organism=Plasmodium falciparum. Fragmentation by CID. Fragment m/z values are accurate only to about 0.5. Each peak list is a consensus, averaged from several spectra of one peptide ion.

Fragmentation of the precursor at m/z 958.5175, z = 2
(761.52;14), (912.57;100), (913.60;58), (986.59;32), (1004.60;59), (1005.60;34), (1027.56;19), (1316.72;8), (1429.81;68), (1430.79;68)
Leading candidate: KVSVFAEKDPSQIPWGK
Reliability: 0.90
Competing matches: none
Modified residues: none | Calculated mass: 1915.0203 Da | Intensity explained: 100% | Bond coverage: 5 of 16 | Order not fixed by the main ion series: K1-E7, P10-Q12, P14-K17
Explained peaks: 761.52 [b7] | 912.57 [y8] | 913.60 [y8 iso1] | 986.59 [b9-H2O] | 1004.60 [b9] | 1005.60 [b9 iso1] | 1027.56 [y9] | 1316.72 [b12] | 1429.81 [b13] | 1430.79 [b13 iso1]